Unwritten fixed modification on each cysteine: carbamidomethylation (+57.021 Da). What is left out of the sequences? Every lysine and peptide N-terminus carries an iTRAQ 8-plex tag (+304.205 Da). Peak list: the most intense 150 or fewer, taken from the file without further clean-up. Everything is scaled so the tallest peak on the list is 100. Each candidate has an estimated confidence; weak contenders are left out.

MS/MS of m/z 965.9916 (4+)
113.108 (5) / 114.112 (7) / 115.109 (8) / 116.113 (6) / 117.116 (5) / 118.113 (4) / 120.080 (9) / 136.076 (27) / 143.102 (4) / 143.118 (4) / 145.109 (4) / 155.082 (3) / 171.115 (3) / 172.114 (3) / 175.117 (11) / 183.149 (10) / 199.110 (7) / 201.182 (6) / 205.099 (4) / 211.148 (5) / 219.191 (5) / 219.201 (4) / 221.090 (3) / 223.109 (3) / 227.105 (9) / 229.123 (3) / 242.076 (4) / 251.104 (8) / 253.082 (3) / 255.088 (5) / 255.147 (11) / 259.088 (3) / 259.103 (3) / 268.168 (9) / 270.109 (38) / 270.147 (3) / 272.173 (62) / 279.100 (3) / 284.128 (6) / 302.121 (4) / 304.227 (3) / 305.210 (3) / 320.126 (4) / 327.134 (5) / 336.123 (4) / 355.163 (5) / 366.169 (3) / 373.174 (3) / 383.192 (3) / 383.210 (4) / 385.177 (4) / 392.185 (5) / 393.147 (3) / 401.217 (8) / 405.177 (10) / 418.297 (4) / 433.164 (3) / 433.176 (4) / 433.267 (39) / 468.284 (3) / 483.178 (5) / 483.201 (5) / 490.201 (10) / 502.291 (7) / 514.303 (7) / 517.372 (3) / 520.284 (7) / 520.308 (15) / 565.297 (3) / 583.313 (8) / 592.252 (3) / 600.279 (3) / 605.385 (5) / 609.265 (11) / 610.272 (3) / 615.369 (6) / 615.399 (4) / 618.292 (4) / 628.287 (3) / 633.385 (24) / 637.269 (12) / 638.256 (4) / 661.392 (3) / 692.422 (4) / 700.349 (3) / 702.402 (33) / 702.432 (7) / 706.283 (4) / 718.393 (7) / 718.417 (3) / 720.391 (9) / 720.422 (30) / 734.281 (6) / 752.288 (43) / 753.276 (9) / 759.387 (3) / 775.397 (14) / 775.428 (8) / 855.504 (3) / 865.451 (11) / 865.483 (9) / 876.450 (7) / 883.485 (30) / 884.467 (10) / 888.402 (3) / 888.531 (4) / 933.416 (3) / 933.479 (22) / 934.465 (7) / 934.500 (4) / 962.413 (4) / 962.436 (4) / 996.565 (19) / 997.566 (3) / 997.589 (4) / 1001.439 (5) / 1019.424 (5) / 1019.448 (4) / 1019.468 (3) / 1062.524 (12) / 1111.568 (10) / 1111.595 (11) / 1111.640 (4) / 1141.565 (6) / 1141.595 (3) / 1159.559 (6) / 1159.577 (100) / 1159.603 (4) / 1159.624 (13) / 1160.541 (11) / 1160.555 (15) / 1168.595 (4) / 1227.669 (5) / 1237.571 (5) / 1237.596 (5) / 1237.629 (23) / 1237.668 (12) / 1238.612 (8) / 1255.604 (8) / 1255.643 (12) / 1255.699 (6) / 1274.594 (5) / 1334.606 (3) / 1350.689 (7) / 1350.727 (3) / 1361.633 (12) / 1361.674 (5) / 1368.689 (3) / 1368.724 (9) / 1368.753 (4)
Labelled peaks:
* 175.117 = y1 +R
* 272.173 = y2 +P
* 401.217 = y3 +E
* 514.303 = y4 +I
* 718.393 = y6 +GF
* 775.397 = y7 +G
* 876.450 = y8 +T
* 933.479 = y9 +G
* 1062.524 = y10 +E
* 1159.577 = y11 +P
* 1274.594 = y12 +D
* 1361.633 = y13 +S
* 433.267 = b1 +Q
* 520.308 = b2 +S
* 633.385 = b3 +L
* 720.422 = b4 +S
* 883.485 = b5 +Y
* 996.565 = b6 +L
* 1111.595 = b7 +D
* 1168.595 = b8 +G
* 1255.643 = b9 +S
* 1368.724 = b10 +L
* 255.147 = y2-NH3
* 383.210 = y3-H2O
* 1141.565 = y11-H2O
* 502.291 = b2-H2O
* 615.369 = b3-H2O
* 702.402 = b4-H2O
* 865.483 = b5-H2O
* 1237.629 = b9-H2O
* 1238.612 = b9-NH3
* 1350.727 = b10-H2O
* 605.385 = a3
* 692.422 = a4
* 143.118 = int LG-CO
* 155.082 = int PG
* 171.115 = int LG
* 221.090 = int YG
* 223.109 = int SY-CO
* 251.104 = int SY
* 268.168 = int LPG
* 270.109 = int PGD
* 279.100 = int DY
* 320.126 = int GFD
* 373.174 = int LDGS
* 383.192 = int LPGD
* 468.284 = int PLGLS
* 583.313 = int PLGLSD
* 136.076 = imm Y
* 305.210 = tag ion
* 113.108 = reporter ion
* 114.112 = reporter ion
* 115.109 = reporter ion
* 116.113 = reporter ion
* 117.116 = reporter ion
* 118.113 = reporter ion
* 997.566 = b6 iso1
Match: QSLSYLDGSLPGDYGFDPLGLSDPEGTGGFIEPR, probability 99%
Modified residues: only the fixed ones
Theoretical neutral mass: 3859.8735 Da
Mass error: +16.5 ppm
Bonds covered: 22 of 33
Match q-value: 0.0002
Species: Arachis hypogaea
Observed mass: 3859.937 Da
Order not shown by the fragments: P11-L21, G29-F30

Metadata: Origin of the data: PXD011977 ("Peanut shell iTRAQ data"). Biological source: Arachis hypogaea. The protein sample was treated with trypsin for digestion. The mass spectrometer was TripleTOF 5600.